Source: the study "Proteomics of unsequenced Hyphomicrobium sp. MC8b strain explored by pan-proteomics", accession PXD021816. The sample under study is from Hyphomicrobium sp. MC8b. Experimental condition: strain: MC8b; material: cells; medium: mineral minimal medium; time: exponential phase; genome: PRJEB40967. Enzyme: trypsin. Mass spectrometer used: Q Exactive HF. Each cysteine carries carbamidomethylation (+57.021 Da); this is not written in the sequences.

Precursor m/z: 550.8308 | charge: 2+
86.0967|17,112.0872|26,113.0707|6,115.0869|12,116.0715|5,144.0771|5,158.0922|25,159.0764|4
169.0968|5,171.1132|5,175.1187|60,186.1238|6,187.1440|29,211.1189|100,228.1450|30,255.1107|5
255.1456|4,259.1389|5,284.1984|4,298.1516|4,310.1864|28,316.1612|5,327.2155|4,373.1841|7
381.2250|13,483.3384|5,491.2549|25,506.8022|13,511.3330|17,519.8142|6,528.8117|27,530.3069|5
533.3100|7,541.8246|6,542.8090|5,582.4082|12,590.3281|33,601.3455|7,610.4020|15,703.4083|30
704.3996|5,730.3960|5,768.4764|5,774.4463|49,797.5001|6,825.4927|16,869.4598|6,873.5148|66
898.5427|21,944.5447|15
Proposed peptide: ARVALVTGGTR (prob. 99%)
Elemental formula: C46H85N17O14
Matched intensity: 77%
Cleavages seen: 8 of 10
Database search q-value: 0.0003
Observed mass: 1099.647 Da
Labelled peaks:
- y1, 175.1187
- y5, 491.2549
- y6, 590.3281
- y7, 703.4083
- y8, 774.4463
- y9, 873.5148
- b2, 228.1450
- b3, 327.2155
- b5, 511.3330
- b6, 610.4020
- b8, 768.4764
- b9, 825.4927
- y1-NH3, 158.0922
- y2-NH3, 259.1389
- y3-NH3, 316.1612
- y4-NH3, 373.1841
- y10-NH3++, 506.8022
- b2-NH3, 211.1189
- b3-NH3, 310.1864
- b4-NH3, 381.2250
- a5, 483.3384
- a6, 582.4082
- a9, 797.5001
- p-H2O++, 541.8246
- internal TG, 159.0764
- internal VA, 171.1132
- internal VAL, 284.1984
- L/I immonium, 86.0967
- R-NH3 immonium, 112.0872